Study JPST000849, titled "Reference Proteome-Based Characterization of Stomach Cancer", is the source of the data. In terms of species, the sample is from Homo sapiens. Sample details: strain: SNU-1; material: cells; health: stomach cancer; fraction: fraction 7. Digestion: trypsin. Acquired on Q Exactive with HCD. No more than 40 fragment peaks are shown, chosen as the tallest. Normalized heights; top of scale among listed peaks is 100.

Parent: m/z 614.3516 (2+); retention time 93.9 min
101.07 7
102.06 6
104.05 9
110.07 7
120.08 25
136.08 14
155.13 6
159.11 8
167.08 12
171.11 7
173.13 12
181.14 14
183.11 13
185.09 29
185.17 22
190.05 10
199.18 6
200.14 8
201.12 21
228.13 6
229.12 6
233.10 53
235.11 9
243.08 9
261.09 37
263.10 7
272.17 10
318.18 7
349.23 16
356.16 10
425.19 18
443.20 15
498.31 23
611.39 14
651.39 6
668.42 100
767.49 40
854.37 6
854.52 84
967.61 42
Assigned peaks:
ion	m/z
y1	181.14
y4	498.31
y5	611.39
y6	668.42
y7	767.49
y8	854.52
y9	967.61
b2	261.09
y6-NH3	651.39
b2-H2O	243.08
b3-H2O	356.16
b4-H2O	443.20
a1	102.06
a2	233.10
internal GL	171.11
internal LS-CO	173.13
internal LS-H2O	183.11
internal LS	201.12
internal GLG	228.13
internal LGF	318.18
immonium M	104.05
immonium F	120.08
Proposed sequence: EMLSVGLGFLR[+6.0201], probability 90%
Modifications: a heavy SILAC label on R11; Molecular formula: C49[13C]6H92N14O15S; Precursor error: +8.0 ppm; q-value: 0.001; Source protein: Protein LYRIC (MTDH, Q86UE4); Organism: Homo sapiens; Order taken from the database: E1-M2, G8-L10